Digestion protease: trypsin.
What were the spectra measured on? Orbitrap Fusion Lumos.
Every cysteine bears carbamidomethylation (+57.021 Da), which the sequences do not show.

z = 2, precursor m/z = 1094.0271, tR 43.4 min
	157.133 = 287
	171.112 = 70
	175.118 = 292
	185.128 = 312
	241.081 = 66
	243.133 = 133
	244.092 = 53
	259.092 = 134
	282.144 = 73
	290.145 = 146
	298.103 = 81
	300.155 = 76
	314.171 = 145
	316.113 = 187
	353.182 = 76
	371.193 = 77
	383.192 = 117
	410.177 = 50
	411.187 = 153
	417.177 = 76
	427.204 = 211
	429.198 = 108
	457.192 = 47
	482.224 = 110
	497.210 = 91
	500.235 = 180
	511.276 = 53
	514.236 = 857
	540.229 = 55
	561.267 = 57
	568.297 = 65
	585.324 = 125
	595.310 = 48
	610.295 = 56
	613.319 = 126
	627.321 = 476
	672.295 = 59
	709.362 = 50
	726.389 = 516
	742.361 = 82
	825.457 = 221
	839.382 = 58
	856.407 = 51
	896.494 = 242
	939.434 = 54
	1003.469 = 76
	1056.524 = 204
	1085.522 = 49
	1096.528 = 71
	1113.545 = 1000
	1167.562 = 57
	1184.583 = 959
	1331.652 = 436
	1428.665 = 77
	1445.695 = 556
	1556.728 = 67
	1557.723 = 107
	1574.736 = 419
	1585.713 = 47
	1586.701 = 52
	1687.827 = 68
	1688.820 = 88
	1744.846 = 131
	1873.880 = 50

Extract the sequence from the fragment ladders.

For precursor m/z 1094.0271 and charge 2+: neutral mass 2186.040 Da.

The y series goes from the C-terminus, and its starting value is water plus a proton (19.018):
y1 175.118: +156.100 = R
y2 290.145: +115.027 = D
y3 427.204: +137.059 = H
y4 514.236: +87.032 = S
y5 627.321: +113.085 = L/I
y6 726.389: +99.068 = V
y7 825.457: +99.068 = V
y8 896.494: +71.037 = A
y9 1056.524: +160.030 = C(+57.02)
y10 1113.545: +57.021 = G
y11 1184.583: +71.038 = A
y12 1331.652: +147.069 = F
y13 1445.695: +114.043 = N
y14 1574.736: +129.041 = E
y15 1687.827: +113.091 = L/I
y16 1744.846: +57.019 = G
y17 1873.880: +129.034 = E
Last y -> MH+ (whole peptide): 313.17 = residues left unassigned

From the N-terminus, the b series, with one proton (1.007) as its origin:
b2 185.128: +184.121 = possibly A + L/I (order not shown)
b3 314.171: +129.043 = E
b 500.235: +186.064 = possibly W, or A + D, or E + G (order not shown)
b 613.319: +113.084 = L/I
b 742.361: +129.042 = E
b 856.407: +114.046 = N
b 1003.469: +147.062 = F

That gives [184.121 Da]EEGLENFAGCAVVLSHDR; these steps do not settle the rest. Any L could be I.

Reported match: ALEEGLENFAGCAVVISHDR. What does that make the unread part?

184.121: AL, 184.121 by calculation
Peptide mass: 2186.043 Da (calculated).

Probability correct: 99%
Peak annotations: 175.118 y_1 +R, 290.145 y_2 +D, 427.204 y_3 +H, 514.236 y_4 +S, 627.321 y_5 +I, 726.389 y_6 +V, 825.457 y_7 +V, 896.494 y_8 +A, 1056.524 y_9 +C, 1113.545 y_10 +G, 1184.583 y_11 +A, 1331.652 y_12 +F, 1445.695 y_13 +N, 1574.736 y_14 +E, 1687.827 y_15 +L, 1744.846 y_16 +G, 1873.880 y_17 +E, 185.128 b_2 +AL, 314.171 b_3 +E, 500.235 b_5 +EG, 613.319 b_6 +L, 742.361 b_7 +E, 856.407 b_8 +N, 1003.469 b_9 +F, 410.177 y_3-NH3, 497.210 y_4-NH3, 610.295 y_5-NH3, 709.362 y_6-NH3, 1096.528 y_10-NH3, 1167.562 y_11-NH3, 1428.665 y_13-NH3, 1556.728 y_14-H2O, 1557.723 y_14-NH3, 482.224 b_5-H2O, 595.310 b_6-H2O, 839.382 b_8-NH3, 157.133 a_2, 585.324 a_6, 1085.522 precursor-NH3^2, 171.112 GL internal, 241.081 EE-H2O internal, 243.133 LE internal, 244.092 EN internal, 259.092 EE internal, 282.144 EGL-H2O internal, 298.103 EEG-H2O internal, 300.155 EGL internal, 316.113 EEG internal, 429.198 LEEG internal, 1688.820 y_15 13C